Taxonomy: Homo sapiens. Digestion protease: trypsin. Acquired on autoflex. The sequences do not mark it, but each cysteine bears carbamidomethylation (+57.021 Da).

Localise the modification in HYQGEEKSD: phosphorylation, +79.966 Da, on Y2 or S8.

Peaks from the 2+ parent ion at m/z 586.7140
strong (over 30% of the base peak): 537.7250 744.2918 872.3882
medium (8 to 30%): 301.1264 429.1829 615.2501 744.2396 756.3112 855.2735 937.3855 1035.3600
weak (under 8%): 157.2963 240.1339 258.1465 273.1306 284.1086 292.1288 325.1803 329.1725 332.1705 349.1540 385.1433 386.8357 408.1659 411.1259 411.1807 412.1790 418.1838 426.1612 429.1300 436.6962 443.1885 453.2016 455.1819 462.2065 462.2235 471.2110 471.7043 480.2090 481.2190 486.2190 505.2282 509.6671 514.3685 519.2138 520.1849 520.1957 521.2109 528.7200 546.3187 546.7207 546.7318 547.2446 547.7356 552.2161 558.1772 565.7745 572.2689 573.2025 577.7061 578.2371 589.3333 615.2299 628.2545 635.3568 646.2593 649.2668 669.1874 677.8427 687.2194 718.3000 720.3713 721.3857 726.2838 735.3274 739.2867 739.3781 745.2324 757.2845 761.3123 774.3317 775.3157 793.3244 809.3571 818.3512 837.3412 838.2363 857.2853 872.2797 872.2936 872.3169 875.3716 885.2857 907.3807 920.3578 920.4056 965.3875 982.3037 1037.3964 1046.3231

Looking at b5 at 615.2501, b6 at 744.2918 and b7 at 872.3882, the match is with S8, not with Y2. site: S8 | peptide: HYQGEEKS[Phospho]D.

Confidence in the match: 0.99
Interpreted peaks:
ion	m/z
a2	273.1306
int YQ	292.1288
b2	301.1264
y3-H2O	411.1259
b3-H2O	411.1807
y3	429.1300
b3	429.1829
b7++	436.6962
b8-H3PO4++	471.2110
y8-NH3++	509.6671
b8++	520.1957
precursor-H3PO4++	537.7250
y4	558.1772
precursor-H2O++	577.7061
b5	615.2501
y6-H3PO4	646.2593
y5	687.2194
b6-H2O	726.2838
y6	744.2396
b6	744.2918
y7-H3PO4	774.3317
y7-NH3	855.2735
y7	872.2936
b7	872.3882
y8-H3PO4	937.3855
y8	1035.3600